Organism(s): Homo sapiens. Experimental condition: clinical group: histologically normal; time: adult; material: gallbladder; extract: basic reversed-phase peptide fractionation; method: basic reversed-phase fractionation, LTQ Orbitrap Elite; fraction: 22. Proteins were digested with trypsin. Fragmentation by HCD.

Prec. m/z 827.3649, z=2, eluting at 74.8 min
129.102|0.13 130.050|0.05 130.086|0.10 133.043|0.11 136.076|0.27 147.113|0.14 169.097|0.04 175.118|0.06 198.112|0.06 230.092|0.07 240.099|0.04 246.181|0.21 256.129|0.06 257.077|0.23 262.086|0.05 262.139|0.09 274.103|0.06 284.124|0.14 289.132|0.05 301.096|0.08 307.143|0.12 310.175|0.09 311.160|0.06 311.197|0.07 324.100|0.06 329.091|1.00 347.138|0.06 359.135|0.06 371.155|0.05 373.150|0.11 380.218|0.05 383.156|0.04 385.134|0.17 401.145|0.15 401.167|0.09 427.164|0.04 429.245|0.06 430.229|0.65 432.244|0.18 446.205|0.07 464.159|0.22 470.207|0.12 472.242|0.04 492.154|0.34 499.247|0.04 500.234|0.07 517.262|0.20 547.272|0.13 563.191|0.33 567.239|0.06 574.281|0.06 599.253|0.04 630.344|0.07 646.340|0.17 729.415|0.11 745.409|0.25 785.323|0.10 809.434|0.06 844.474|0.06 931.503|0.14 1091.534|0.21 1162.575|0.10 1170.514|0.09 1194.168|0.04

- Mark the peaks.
  - 129.102: y_1-18
- 130.086: y_1-17
- 133.043: Imm-C(cam)
- 136.076: Imm-Y
- 147.113: y_1
- 246.181: y_2
- 301.096: a_3
- 324.100: int C[Carbamidomethyl]Y
- 329.091: b_3
- 347.138: int C[Carbamidomethyl]SV
- 401.167: int VDGE
- 432.244: y_4
- 446.205: int C[Carbamidomethyl]SVV
- 464.159: a_4
- 492.154: b_4
- 547.272: y_5
- 563.191: b_5
- 646.340: y_6
- 745.409: y_7
- 844.474: y_8
- 931.503: y_9
- 1091.534: y_10
- 1162.575: y_11

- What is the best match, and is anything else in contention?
  #1 [Gln->pyro-Glu]-QGC[Carbamidomethyl]YAC[Carbamidomethyl]SVVVDGEVK	99%

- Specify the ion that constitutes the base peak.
  Peak m/z 329.091 -> b_3: the first 3 residues (QGC), charge 1+.

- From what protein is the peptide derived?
  Phosphatidylinositol 3-kinase regulatory subunit alpha (PIK3R1, P27986), residues 654 to 668.

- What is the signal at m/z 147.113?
  m/z 147.113: y_1, the last residue (K), charge 1+.